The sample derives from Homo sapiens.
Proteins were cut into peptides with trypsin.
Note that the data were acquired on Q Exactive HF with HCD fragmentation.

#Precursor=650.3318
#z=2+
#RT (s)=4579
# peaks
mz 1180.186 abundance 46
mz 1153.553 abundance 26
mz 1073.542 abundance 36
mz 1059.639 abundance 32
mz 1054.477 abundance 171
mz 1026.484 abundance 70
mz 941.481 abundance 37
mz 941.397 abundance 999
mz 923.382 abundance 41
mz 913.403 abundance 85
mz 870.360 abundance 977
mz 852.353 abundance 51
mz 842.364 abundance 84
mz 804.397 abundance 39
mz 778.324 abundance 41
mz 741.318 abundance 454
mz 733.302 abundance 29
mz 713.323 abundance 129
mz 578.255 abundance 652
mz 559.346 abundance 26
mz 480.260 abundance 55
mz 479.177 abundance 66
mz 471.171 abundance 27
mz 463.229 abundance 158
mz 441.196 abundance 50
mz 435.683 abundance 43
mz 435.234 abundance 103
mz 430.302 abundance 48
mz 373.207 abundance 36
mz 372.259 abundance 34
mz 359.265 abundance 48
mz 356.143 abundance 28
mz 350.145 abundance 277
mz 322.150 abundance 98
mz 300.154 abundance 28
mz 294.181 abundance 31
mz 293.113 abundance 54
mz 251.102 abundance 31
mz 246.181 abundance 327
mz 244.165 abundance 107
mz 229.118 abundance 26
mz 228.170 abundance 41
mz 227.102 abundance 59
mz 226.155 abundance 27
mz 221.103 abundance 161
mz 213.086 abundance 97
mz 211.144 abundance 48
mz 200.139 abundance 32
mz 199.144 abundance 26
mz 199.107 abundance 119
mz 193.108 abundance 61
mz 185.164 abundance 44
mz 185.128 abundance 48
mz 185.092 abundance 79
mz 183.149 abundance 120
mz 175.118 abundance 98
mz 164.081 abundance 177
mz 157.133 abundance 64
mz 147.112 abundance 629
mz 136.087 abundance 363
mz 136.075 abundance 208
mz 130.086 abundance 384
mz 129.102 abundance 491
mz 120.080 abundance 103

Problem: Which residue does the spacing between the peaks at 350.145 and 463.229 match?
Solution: Here the gap is 113.084, a match for leucine or isoleucine (L/I) with its residue mass of 113.084.

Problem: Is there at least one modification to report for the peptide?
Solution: Yes, record an acetaldehyde adduct on the N-terminus.

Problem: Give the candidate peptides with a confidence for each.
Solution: [+26.0157]-HGEIDYEAIVK (0.90)

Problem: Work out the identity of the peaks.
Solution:
147.11: y1 +K
246.18: y2 +V
359.27: y3 +I
430.30: y4 +A
559.35: y5 +E
164.08: b1 +[+26.0157]-H
221.10: b2 +G
350.15: b3 +E
463.23: b4 +I
578.26: b5 +D
741.32: b6 +Y
870.36: b7 +E
435.68: b7^2
941.40: b8 +A
1054.48: b9 +I
1153.55: b10 +V
129.10: y1-H2O
130.09: y1-NH3
228.17: y2-H2O
852.35: b7-H2O
923.38: b8-H2O
136.09: a1
193.11: a2
322.15: a3
435.23: a4
713.32: a6
842.36: a7
913.40: a8
1026.48: a9
157.13: internal-AI-CO
185.13: internal-AI
229.12: internal-ID
293.11: internal-YE
300.15: internal-GEI
479.18: internal-DYEA
136.08: Y immonium

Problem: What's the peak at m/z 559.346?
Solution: The ion at m/z 559.346 is y5, corresponding to the last 5 residues (EAIVK), charge 1+.

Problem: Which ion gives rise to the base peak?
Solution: m/z 941.397 = b8; the first 8 residues (HGEIDYEA), charge 1+.

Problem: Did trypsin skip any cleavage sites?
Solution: No site was missed.

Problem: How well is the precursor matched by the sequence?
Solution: The error is -1.2 ppm relative to the theoretical m/z of 650.3326.